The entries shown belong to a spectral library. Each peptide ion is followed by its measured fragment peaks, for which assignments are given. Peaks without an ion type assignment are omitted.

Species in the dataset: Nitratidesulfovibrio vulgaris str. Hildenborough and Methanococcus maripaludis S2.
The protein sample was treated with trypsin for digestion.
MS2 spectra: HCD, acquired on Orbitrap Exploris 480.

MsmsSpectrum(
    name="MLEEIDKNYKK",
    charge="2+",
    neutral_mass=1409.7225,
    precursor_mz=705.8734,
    ions=[(217.14,100,"a2"),(129.10,71,"y1-H2O"),(1166.61,70,"y9"),(147.11,52,"y1"),(245.13,47,"b2"),(640.35,34,"y10++"),(1037.56,31,"y8"),(795.44,30,"y6"),(583.81,28,"y9++"),(696.86,28,"precursor-H2O++"),(486.26,25,"internal-EIDK"),(104.05,24,"imm(M)"),(908.53,24,"y7"),(503.22,24,"b4"),(680.42,23,"y5")]
)
Probability correct: 99%

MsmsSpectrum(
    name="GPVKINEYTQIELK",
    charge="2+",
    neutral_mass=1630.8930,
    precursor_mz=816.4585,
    ions=[(1137.58,100,"y9"),(129.10,94,"y1-H2O"),(1250.67,80,"y10"),(689.89,58,"y11++"),(155.08,50,"b2"),(495.33,46,"b5"),(254.15,31,"b3"),(260.20,31,"y2"),(807.95,26,"precursor-NH3++"),(382.25,26,"b4"),(894.50,24,"y7"),(127.09,24,"a2"),(1378.76,23,"y11"),(147.11,22,"y1"),(389.24,19,"y3"),(1130.59,19,"b10"),(1023.54,18,"y8"),(1372.71,17,"b12"),(477.32,15,"b5-H2O"),(502.33,15,"y4"),(371.23,14,"y3-H2O"),(226.16,14,"a3"),(738.42,13,"b7"),(467.34,13,"a5"),(1243.68,12,"b11"),(901.48,12,"b8"),(807.46,12,"precursor-H2O++"),(609.38,9,"b6"),(1002.53,9,"b9"),(130.09,9,"y1-NH3"),(1120.56,9,"y9-NH3"),(1477.84,8,"y12"),(787.95,7,"y13++"),(1119.57,7,"y9-H2O"),(565.80,7,"b10++")]
)
Probability correct: 99%